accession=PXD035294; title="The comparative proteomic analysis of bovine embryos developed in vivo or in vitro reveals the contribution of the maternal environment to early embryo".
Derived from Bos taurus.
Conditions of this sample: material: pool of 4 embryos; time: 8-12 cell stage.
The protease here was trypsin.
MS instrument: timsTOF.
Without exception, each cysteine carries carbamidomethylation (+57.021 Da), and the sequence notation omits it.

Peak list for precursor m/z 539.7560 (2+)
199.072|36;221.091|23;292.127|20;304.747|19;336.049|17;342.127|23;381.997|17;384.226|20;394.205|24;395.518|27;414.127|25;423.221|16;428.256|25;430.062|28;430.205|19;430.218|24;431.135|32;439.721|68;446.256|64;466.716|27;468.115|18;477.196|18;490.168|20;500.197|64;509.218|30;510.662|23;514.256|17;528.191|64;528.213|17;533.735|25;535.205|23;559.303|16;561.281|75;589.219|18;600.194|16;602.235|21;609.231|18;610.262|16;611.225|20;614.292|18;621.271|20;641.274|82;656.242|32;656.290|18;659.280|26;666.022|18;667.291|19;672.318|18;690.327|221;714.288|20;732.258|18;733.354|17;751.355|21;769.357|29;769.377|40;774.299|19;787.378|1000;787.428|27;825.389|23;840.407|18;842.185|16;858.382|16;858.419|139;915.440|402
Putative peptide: YGAPEDGELK
Assignment confidence: almost certain
Calculated monoisotopic mass: 1077.4979 Da
Intensity explained: 67%
Bond coverage: 6 of 9
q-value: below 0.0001
Protein: Tubulin-specific chaperone E (TBCE, Q32KS0)
Residues: 426-435
Precursor neutral mass: 1077.497 Da
Order taken from the database: G7-K10
Fragment annotation: y7 at 787.38; y9 at 915.44; y6 at 690.33; y8 at 858.42; int PEDGEL at 641.27; y5 at 561.28; y4 at 446.26; int PEDGE at 528.19; y7-H2O at 769.38; int EDGE at 431.14; y4-H2O at 428.26; b2 at 221.09; int PED at 342.13; b3 at 292.13; y6-H2O at 672.32; y8-H2O at 840.41